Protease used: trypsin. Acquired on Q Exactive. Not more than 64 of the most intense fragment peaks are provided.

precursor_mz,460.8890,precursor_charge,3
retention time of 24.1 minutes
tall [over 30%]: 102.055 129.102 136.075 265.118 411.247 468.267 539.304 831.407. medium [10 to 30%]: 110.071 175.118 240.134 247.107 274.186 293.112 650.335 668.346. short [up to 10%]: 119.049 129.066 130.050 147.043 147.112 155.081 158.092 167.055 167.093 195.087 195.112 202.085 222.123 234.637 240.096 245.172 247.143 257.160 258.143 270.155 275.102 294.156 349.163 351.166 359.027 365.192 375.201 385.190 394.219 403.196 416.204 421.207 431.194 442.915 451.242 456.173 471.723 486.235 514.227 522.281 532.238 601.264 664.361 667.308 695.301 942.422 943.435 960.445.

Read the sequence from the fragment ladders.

The precursor at m/z 460.8890, charge 3+, has a neutral mass of 1379.645 Da.

y series, read from the C-terminus, beginning at water plus a proton (19.018):
y1 175.118: +156.100 = R
y2 274.186: +99.068 = V
y3 411.247: +137.061 = H
y4 468.267: +57.020 = G
y5 539.304: +71.037 = A
y6 668.346: +129.042 = E
y7 831.407: +163.061 = Y
y8 960.445: +129.038 = E
From the last y ion up to MH+: 420.21 = residues not identified by this step

b ions: N-terminus first, starting mass one proton (1.007):
b2 258.143: +257.136 = a gap that fits A + W, or E + K, or R + T (order open)
b3 421.207: +163.064 = Y

Result: [257.136 Da]YEYEAGHVR, incomplete where a mass is shown.

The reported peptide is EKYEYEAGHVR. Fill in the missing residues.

257.136 = EK (calculated 257.138)
The whole peptide comes to 1379.647 Da, against 1379.645 measured.

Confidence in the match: 99%
Matched peaks: a1 (102.055); H immonium (110.071); int(AG) (129.066); Y immonium (136.075); y1-NH3 (158.092); int(GH-CO) (167.093); y1 (175.118); int(GH) (195.087); y4^2 (234.637); b2-H2O (240.134); y2-NH3 (257.160); b2 (258.143); int(YE-CO) (265.118); y5^2 (270.155); y2 (274.186); int(YE-H2O) (275.102); int(YE) (293.112); int(GHV) (294.156); int(AGHV) (365.192); y3-NH3 (394.219); b3-H2O (403.196); y3 (411.247); y7^2 (416.204); b3 (421.207); y4-NH3 (451.242); int(YEY) (456.173); y4 (468.267); y8-H2O^2 (471.723); y5-NH3 (522.281); b4-H2O (532.238); y5 (539.304); y6-H2O (650.335); y6 (668.346); b5-H2O (695.301); y7 (831.407); y8 (960.445)